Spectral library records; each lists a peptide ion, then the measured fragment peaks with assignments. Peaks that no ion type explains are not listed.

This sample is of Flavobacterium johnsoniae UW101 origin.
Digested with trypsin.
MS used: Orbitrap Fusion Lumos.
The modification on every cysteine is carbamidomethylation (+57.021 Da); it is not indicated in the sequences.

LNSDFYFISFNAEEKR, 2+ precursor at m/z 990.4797
175.118|15% (y1)
202.082|8% (internal NS)
211.107|5% (b2-NH3)
228.134|15% (b2)
263.102|4% (internal DF)
283.144|8% (internal FY-CO)
303.214|15% (y2)
311.139|11% (internal FY)
315.166|4% (b3)
317.109|11% (internal NSD)
350.134|11% (internal SDF)
412.182|5% (b4-H2O)
413.167|4% (b4-NH3)
426.166|5% (internal DFY)
430.193|10% (b4)
432.256|7% (y3)
458.207|4% (internal FYF)
464.177|7% (internal NSDF)
632.336|5% (y5)
746.379|14% (y6)
893.447|20% (y7)
963.456|9% (y8-NH3)
980.479|100% (y8)
1076.540|6% (y9-NH3)
1093.563|68% (y9)
1223.609|6% (y10-NH3)
1240.631|88% (y10)
1386.674|5% (y11-NH3)
1403.694|49% (y11)
1550.763|13% (y12)
1665.791|6% (y13)
1752.819|6% (y14)
1753.828|7% (y14 isotope)
Assignment confidence: 99%

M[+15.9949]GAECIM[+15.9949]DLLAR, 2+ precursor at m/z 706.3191
175.119|36% (y1)
177.069|17% (a2)
205.064|100% (b2)
212.102|17% (b3-CH4SO)
246.155|55% (y2)
258.090|19% (b3-H2O)
276.101|79% (b3)
359.240|24% (y3)
472.322|44% (y4)
587.347|26% (y5)
670.386|56% (y6-CH4SO)
734.387|50% (y6)
783.471|39% (y7-CH4SO)
847.466|54% (y7)
943.499|69% (y8-CH4SO)
1007.498|74% (y8)
1072.545|65% (y9-CH4SO)
1136.548|33% (y9)
1207.575|24% (y10)
Assignment confidence: 99%

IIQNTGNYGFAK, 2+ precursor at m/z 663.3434
120.080|13% (imm(F))
129.102|49% (y1-H2O)
147.112|33% (y1)
199.180|100% (a2)
218.149|22% (y2)
227.176|28% (b2)
242.149|24% (internal IQ)
422.240|33% (y4)
585.304|19% (y5)
756.363|35% (y7)
857.415|31% (y8)
954.426|25% (y9-NH3)
971.456|63% (y9)
1082.491|35% (y10-NH3)
1099.516|34% (y10)
Assignment confidence: 99%

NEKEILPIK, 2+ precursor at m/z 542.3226
129.101|72% (y1-H2O)
130.085|35% (y1-NH3)
147.112|72% (y1)
183.148|19% (internal LP-CO)
211.143|16% (internal LP)
216.097|27% (a2)
226.081|13% (b2-H2O)
244.092|21% (b2)
260.196|9% (y2)
355.160|8% (b3-NH3)
357.248|100% (y3)
420.780|24% (y7++)
470.332|20% (y4)
476.296|16% (y8-H2O++)
484.202|11% (b4-NH3)
484.311|15% (internal KEIL)
501.228|24% (b4)
533.809|30% (parent-NH3++)
583.416|18% (y5)
614.312|29% (b5)
694.448|15% (y6-H2O)
710.372|11% (b6-NH3)
712.458|62% (y6)
727.396|56% (b6)
840.552|66% (y7)
937.532|8% (b8)
Assignment confidence: 99%